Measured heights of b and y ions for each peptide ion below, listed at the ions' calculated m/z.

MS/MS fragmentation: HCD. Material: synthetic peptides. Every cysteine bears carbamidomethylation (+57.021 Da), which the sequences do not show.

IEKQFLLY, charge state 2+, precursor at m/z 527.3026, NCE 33
182.081 100 y1
243.134 21 b2
295.165 43 y2
323.682 2 b5(2+)
371.229 9 b3
380.224 5 b6(2+)
499.287 14 b4
646.356 33 b5
759.440 64 b6
811.471 26 y6
872.524 13 b7
940.514 15 y7

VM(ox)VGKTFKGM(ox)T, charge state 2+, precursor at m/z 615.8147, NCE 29
120.066 2 y1
247.111 100 b2
267.101 5 y2
324.122 7 y3
346.180 18 b3
403.201 7 b4
443.229 5 y8(2+)
452.217 12 y4
454.257 2 b8(2+)
482.768 4 b9(2+)
492.763 23 y9(2+)
531.296 4 b5
556.286 18 b10(2+)
566.280 46 y10(2+)
599.286 12 y5
632.344 4 b6
700.333 20 y6
779.412 5 b7
828.428 7 y7
885.450 32 y8
907.507 5 b8
964.528 2 b9
984.518 38 y9

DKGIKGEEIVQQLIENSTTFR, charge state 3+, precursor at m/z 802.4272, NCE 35
175.119 34 y1
244.129 10 b2
301.151 6 b3
322.187 8 y2
414.235 19 b4
423.235 11 y3
429.222 7 b8(2+)
484.246 3 y8(2+)
485.764 17 b9(2+)
524.283 11 y4
535.298 9 b10(2+)
540.788 3 y9(2+)
542.330 10 b5
599.327 16 b11(2+)
611.315 18 y5
663.357 22 b12(2+)
719.899 10 b13(2+)
725.358 50 y6
728.394 10 b7
839.444 5 y14(2+)
854.400 100 y7
857.436 23 b8
967.484 99 y8
970.520 37 b9
1069.589 31 b10
1080.568 39 y9
1081.576 23 y19(2+)
1197.647 11 b11
1208.627 20 y10
1325.706 3 b12
1336.686 7 y11

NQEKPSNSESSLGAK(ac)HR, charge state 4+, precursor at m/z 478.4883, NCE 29
175.119 12 y1
241.645 8 y3(2+)
243.109 14 b2
277.164 10 y4(2+)
299.835 2 y8(3+)
305.675 36 y5(2+)
312.178 21 y2
362.217 28 y6(2+)
371.860 3 y10(3+)
372.151 6 b3
405.733 24 y7(2+)
449.249 92 y8(2+)
471.236 13 y13(3+)
482.283 23 y3
513.770 15 y9(2+)
513.934 12 y14(3+)
553.320 18 y4
556.948 2 y15(3+)
557.286 37 y10(2+)
597.299 2 b5
610.342 100 y5
614.307 8 y11(2+)
657.823 7 y12(2+)
706.350 44 y13(2+)
723.426 17 y6
810.458 9 y7
897.490 14 y8

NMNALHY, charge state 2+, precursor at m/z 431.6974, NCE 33
182.081 12 y1
246.091 9 b2
319.140 100 y2
360.134 2 b3
432.224 17 y3
503.261 14 y4
617.304 21 y5
748.345 5 y6

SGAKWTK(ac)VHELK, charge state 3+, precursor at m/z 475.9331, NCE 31
145.061 61 b2
147.113 86 y1
260.197 69 y2
263.653 31 y4(2+)
313.187 10 y5(2+)
344.193 9 b4
389.239 20 y3
448.764 22 y7(2+)
519.280 66 b9(2+)
526.298 97 y4
530.272 32 b5
541.803 46 y8(2+)
583.801 100 b10(2+)
605.851 54 y9(2+)
625.367 61 y5
631.320 23 b6
640.343 12 b11(2+)
641.369 27 y10(2+)
669.880 30 y11(2+)
795.472 36 y6
801.425 39 b7
896.520 45 y7
900.494 30 b8
1082.599 45 y8

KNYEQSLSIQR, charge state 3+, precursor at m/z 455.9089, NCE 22
175.119 2 y1
208.634 2 y3(2+)
252.150 6 y4(2+)
303.178 11 y2
308.692 5 y5(2+)
332.158 5 b5(2+)
375.674 8 b6(2+)
406.208 2 b3
416.262 16 y3
432.217 1 b7(2+)
475.733 4 b8(2+)
503.294 100 y4
535.251 8 b4
616.378 13 y5
663.310 9 b5
703.410 12 y6
750.342 31 b6
863.426 5 b7
950.458 1 b8

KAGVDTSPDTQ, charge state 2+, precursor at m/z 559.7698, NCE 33
147.076 79 y1
200.139 6 b2
248.124 8 y2
356.229 17 b4
460.204 17 y4
471.256 16 b5
486.735 22 b10(2+)
572.304 17 b6
659.336 100 b7
871.416 75 b9
972.463 44 b10

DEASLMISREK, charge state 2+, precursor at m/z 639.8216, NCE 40
147.113 10 y1
245.077 100 b2
276.155 3 y2
316.114 29 b3
382.210 4 y6(2+)
403.146 10 b4
432.257 4 y3
438.752 2 y7(2+)
482.268 3 y8(2+)
516.230 1 b5
517.787 2 y9(2+)
519.289 28 y4
632.373 39 y5
763.413 62 y6
876.497 26 y7
963.529 34 y8
1034.566 18 y9

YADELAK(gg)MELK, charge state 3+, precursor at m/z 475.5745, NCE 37
147.113 71 y1
235.108 42 b2
260.197 76 y2
350.135 47 b3
389.239 28 y3
417.231 5 y6(2+)
473.773 3 y7(2+)
479.177 21 b4
520.280 100 y4
592.261 5 b5
631.326 3 y10(2+)
762.418 57 y5
833.455 69 y6
946.539 20 y7
1075.582 4 y8